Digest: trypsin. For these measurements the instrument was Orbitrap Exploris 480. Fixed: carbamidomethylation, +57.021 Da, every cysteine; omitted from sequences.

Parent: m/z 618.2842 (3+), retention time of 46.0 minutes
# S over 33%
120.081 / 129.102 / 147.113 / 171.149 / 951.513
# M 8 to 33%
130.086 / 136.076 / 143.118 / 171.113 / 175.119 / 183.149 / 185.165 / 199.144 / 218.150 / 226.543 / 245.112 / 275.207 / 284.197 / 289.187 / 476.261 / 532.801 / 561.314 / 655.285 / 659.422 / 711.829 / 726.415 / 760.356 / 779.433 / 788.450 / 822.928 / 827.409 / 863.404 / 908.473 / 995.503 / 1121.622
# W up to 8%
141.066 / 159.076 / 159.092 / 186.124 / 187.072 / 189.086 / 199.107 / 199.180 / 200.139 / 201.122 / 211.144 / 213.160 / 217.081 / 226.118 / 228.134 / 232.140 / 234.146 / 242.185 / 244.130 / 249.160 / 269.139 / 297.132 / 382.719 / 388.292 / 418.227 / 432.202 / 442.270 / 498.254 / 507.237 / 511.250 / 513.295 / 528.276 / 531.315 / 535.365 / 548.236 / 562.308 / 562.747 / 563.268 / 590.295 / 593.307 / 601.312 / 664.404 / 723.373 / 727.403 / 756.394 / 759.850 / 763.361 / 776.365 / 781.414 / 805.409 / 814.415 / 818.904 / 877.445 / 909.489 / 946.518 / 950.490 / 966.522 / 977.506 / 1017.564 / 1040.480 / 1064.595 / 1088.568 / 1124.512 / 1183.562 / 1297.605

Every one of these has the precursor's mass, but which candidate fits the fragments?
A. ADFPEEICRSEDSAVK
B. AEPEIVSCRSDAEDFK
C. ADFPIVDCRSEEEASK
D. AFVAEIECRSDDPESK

C. The b and y ions that match come to 4 for A, 1 for B, 8 for C and 2 for D.

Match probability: 0.99
Assignments: F immonium at 120.081; y1-H2O at 129.102; y1-NH3 at 130.086; y1 at 147.113; a2 at 159.076; b2 at 187.072; y2 at 234.146; y13 3+ at 507.237; y9 2+ at 548.236; y5 at 563.268; y11 2+ at 655.285; y12 2+ at 711.829; y13 2+ at 760.356